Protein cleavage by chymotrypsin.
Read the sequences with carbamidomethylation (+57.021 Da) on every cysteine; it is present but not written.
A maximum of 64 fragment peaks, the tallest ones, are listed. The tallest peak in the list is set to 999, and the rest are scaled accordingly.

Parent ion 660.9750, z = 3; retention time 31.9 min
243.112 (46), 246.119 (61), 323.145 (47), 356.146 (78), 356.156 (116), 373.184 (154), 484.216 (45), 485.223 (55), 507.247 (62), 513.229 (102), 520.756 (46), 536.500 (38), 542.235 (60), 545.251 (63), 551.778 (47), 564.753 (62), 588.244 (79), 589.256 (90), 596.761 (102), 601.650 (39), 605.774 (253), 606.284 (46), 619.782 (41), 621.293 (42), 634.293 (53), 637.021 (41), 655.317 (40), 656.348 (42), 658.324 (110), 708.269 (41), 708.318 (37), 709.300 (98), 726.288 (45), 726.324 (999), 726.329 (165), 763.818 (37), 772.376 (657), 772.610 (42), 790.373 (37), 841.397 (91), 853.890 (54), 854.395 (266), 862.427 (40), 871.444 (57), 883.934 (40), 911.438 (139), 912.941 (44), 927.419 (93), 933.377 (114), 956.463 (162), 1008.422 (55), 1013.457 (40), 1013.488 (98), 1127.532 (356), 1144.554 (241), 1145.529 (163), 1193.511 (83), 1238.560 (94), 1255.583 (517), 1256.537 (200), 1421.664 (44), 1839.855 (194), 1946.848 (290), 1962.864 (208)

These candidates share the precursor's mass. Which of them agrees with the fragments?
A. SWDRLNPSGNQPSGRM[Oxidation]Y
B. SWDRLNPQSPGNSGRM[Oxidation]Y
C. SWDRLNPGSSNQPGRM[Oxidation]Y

Result: A, SWDRLNPSGNQPSGRM[Oxidation]Y. Match counts for b and y ions: 14 for A, 7 for B and 9 for C.

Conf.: near certain, 99%
Annotated peaks: 485.223 (y3+ +RM[Oxidation]Y); 243.112 (y3++); 542.235 (y4+ +G); 726.324 (y6+ +PS); 854.395 (y7+ +Q); 513.229 (y9++ +GN); 545.251 (b4+); 658.324 (b5+ +L); 772.376 (b6+ +N); 956.463 (b8+ +PS); 1013.488 (b9+ +G); 507.247 (b9++); 1127.532 (b10+ +N); 1255.583 (b11+ +Q); 708.318 (y6-H2O+); 709.300 (y6-NH3+); 1008.422 (y9-NH3+); 596.761 (y11-NH3++); 1238.560 (b11-NH3+); 619.782 (b11-NH3++); 1421.664 (b13-H2O+); 246.119 (a2+); 356.156 (int NPSG); 484.216 (int PSGNQ)